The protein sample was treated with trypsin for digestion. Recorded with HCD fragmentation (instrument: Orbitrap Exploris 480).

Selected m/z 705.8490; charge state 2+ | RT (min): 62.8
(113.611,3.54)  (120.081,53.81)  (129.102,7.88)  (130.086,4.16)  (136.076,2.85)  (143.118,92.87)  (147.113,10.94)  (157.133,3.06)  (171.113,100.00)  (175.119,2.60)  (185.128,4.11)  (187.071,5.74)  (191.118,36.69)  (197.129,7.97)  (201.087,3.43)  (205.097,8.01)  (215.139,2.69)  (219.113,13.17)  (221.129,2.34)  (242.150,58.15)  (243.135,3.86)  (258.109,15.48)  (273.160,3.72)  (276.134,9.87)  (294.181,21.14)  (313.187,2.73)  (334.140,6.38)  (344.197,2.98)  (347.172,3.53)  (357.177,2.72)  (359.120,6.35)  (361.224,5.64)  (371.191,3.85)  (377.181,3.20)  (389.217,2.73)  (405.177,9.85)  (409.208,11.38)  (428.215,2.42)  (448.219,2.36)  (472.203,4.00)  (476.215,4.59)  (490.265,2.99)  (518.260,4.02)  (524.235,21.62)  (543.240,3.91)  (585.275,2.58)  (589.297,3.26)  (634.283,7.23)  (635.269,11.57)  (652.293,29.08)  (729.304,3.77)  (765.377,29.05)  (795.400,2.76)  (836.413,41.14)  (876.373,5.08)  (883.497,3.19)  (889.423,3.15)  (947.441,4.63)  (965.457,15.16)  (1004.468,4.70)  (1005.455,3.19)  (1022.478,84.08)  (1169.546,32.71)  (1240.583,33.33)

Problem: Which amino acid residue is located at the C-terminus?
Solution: K = lysine.

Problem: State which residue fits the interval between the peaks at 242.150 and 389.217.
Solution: The step is 147.067; phenylalanine (F) has residue mass 147.068 and matches it.

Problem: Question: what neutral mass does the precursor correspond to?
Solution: 1409.683 Da, i.e. (m/z − 1.00728) × 2.

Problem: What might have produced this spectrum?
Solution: AVAFGEALQDDFK (confidence 99%)

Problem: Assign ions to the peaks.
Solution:
ion	m/z
b2	171.11
a2	143.12
y9	1022.48
b3	242.15
F immonium	120.08
y7	836.41
int(AF-CO)	191.12
y11	1240.58
y10	1169.55
y5	652.29
y6	765.38
y4	524.24
y2	294.18
int(GEA)	258.11
y8	965.46
int(AF)	219.11
y5-NH3	635.27
y3	409.21
y1	147.11
int(AFG)	276.13
int(AFGE)	405.18
int(FG)	205.10
y1-H2O	129.10
y5-H2O	634.28
int(FGE)	334.14
int(QDD)	359.12
int(GE)	187.07
a4	361.22
y9-H2O	1004.47
y8-H2O	947.44
y1-NH3	130.09
int(AL)	185.13
int(LQDD)	472.20
int(GEAL)	371.19
int(EA)	201.09
y9-NH3	1005.46
int(AL-CO)	157.13
b4	389.22
int(ALQ)	313.19
int(LQD)	357.18
y10++	585.28
int(ALQD)	428.22